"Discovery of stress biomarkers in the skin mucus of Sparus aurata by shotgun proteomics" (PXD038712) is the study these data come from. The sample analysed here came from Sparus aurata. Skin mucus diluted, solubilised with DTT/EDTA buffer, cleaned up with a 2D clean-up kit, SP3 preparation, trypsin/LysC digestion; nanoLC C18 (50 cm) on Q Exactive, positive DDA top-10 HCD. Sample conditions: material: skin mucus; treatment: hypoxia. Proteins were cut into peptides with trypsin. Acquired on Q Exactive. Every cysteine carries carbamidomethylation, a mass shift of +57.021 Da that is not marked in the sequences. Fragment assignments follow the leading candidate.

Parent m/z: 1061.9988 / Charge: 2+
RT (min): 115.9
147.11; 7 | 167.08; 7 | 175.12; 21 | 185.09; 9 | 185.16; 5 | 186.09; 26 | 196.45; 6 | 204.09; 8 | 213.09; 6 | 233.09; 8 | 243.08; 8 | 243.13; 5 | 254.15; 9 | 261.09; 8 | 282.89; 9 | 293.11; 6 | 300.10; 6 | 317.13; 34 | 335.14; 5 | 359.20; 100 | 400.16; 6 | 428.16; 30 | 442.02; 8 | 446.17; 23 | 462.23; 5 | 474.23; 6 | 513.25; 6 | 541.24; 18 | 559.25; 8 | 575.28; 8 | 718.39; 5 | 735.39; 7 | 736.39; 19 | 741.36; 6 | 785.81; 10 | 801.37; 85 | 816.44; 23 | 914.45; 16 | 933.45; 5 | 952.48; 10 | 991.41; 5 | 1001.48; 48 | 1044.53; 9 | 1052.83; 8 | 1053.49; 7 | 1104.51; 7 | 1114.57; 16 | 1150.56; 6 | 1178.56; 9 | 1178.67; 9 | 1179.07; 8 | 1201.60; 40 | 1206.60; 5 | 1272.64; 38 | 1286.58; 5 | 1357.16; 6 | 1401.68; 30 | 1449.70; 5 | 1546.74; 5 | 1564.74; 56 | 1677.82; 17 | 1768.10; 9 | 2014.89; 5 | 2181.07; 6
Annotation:
175.12: y1
359.20: y3
474.23: y4
575.28: y5
801.37: y7
914.45: y8
1001.48: y9
1114.57: y10
1201.60: y11
1272.64: y12
1401.68: y13
1564.74: y14
1677.82: y15
261.09: b2
446.17: b4
559.25: b5
1546.74: y14-H2O
243.08: b2-H2O
300.10: b3-H2O
428.16: b4-H2O
541.24: b5-H2O
991.41: b9-H2O
1104.51: b10-H2O
233.09: a2
1053.49: prec-NH3^2+
167.08: internal PS-H2O
185.09: internal PS
186.09: internal GQ
213.09: internal DP
293.11: internal YE
317.13: internal MGQ
462.23: internal GQIY
Candidates: {"EMGQIYEASLSLPETDPSR": "99%"}
Chemical formula: C90H143N23O34S; Theoretical neutral mass: 2121.9888 Da; Mass error: -2.7 ppm; Bond coverage: 14 of 18; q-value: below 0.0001; Taxon: Sparus aurata; Neutral mass: 2121.983 Da; Order not shown by the fragments: E1-M2, G3-Q4, P13-E14, P17-S18